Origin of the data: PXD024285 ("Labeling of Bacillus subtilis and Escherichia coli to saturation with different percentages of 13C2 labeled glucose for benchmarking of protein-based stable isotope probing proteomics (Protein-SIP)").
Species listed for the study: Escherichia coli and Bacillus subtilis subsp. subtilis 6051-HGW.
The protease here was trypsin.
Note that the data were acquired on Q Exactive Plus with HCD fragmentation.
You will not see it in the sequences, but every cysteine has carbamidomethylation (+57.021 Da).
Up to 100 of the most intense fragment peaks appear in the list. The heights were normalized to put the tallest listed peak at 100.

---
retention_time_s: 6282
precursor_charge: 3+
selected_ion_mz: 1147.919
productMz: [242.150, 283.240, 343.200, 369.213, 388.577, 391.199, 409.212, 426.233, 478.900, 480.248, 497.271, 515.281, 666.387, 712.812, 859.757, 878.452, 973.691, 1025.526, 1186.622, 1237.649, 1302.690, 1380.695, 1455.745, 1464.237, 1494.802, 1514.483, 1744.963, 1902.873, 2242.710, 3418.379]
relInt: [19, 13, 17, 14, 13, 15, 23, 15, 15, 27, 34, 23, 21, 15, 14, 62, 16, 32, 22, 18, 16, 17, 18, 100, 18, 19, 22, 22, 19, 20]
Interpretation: QLTTAPAEEEPSSNEIHIGSLVIFPDAYVVSK - 90%
Formula: C154H241N37O52
Explained intensity: 58%
Protein match: Transcriptional regulatory protein WalR (walR, P37478)
Protein positions: 120-151
Organism: Bacillus subtilis
Observed mass: 3440.735 Da
Fragment assignments:
242.150 → b2
343.200 → b3
426.233 → b4-18
497.271 → b5-18
515.281 → b5
666.387 → y6
878.452 → y8
1025.526 → y9
1186.622 → y22^2
1455.745 → y27-17^2
1464.237 → y27^2
1494.802 → y14
1744.963 → y16